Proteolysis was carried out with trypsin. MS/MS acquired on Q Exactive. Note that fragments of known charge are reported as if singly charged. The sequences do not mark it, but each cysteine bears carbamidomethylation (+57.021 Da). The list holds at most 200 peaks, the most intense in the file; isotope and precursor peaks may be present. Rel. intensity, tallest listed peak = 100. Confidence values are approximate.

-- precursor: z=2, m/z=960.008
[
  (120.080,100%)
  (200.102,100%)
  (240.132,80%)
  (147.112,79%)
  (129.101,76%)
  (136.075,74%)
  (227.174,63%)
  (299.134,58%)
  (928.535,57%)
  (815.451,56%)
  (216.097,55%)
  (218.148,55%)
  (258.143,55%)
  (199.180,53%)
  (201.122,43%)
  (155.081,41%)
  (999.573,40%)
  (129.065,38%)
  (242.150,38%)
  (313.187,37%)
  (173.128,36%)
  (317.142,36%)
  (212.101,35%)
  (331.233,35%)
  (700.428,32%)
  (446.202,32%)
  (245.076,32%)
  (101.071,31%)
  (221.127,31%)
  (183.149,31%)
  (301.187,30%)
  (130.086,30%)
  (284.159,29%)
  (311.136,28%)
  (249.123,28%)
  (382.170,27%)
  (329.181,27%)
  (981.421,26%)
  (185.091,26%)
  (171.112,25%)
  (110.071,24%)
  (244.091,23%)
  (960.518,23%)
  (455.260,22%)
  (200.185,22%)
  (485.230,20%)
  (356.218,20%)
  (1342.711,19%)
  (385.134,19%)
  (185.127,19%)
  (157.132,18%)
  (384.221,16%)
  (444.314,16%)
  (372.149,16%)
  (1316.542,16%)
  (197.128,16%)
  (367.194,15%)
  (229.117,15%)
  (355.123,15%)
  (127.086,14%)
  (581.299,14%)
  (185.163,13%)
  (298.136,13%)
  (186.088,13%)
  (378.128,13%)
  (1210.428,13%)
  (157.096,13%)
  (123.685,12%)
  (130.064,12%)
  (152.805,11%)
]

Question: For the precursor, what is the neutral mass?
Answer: Applying (m/z − 1.00728) × 2 yields 1918.001 Da.

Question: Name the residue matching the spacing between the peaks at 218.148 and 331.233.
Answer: The distance between the peaks is 113.085, which fits the residue mass of leucine or isoleucine (L/I), 113.084.

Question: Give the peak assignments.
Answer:
* 120.080 = imm(F)
* 240.132 = b3-H2O+
* 147.112 = y1+
* 129.101 = y1-H2O+
* 928.535 = y8+
* 815.451 = y7+
* 216.097 = int SGA
* 218.148 = y2+
* 258.143 = b3+
* 201.122 = b2+
* 999.573 = y9+
* 173.128 = a2+
* 317.142 = int SGAT
* 331.233 = y3+
* 700.428 = y6+
* 101.071 = imm(Q)
* 301.187 = a4+
* 130.086 = y1-NH3+
* 329.181 = b4+
* 485.230 = int IDQQ
* 1342.711 = y12+
* 444.314 = y4+
* 372.149 = int DQQ
* 378.128 = int FDD

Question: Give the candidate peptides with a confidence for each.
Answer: ISGATFDDLAIDQQILAK, probability 0.99